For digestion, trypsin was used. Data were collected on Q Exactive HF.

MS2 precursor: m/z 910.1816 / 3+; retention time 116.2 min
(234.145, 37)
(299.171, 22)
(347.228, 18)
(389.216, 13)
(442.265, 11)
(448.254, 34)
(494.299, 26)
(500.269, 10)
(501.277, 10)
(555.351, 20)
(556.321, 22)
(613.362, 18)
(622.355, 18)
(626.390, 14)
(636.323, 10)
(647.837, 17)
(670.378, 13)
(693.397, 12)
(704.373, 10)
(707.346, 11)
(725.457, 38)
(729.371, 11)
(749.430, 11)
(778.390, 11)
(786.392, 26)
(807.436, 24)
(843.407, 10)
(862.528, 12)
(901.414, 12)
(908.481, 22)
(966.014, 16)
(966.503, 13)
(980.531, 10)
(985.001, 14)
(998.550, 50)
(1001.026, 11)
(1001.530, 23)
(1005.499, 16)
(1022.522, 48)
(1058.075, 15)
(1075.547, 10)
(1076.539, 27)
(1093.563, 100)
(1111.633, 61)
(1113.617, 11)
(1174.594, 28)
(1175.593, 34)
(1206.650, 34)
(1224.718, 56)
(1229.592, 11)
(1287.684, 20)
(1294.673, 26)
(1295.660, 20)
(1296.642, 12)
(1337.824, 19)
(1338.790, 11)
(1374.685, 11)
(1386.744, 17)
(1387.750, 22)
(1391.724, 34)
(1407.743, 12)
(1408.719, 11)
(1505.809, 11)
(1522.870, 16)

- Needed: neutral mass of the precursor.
  2727.523 Da, where the mass equals 3 times (m/z − 1.00728).

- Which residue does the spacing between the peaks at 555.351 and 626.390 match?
  The match is alanine (A): gap 71.039, residue mass 71.037.

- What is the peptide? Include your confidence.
  KAEIIAVGSELLLGQIANTNAQFISK
Estimated probability: 0.99
Next best: -

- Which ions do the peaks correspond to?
  y10: 1093.563
b11: 1111.633
b12: 1224.718
b10: 998.550
y9: 1022.522
b7: 725.457
y2: 234.145
y13: 1391.724
y11: 1206.650
y10-NH3: 1076.539
y4: 494.299
y7: 807.436
y8: 908.481
b11++: 556.321
LGQ internal: 299.171
b5: 555.351
y5: 622.355
y3: 347.228
y9-NH3: 1005.499
b15: 1522.870
b6: 626.390
QFI internal: 389.216
y6: 693.397
b4: 442.265
y13-NH3: 1374.685
b10-H2O: 980.531
y10-H2O: 1075.547

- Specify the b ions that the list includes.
  b4, b5, b6, b7, b10, b11, b12 and b15.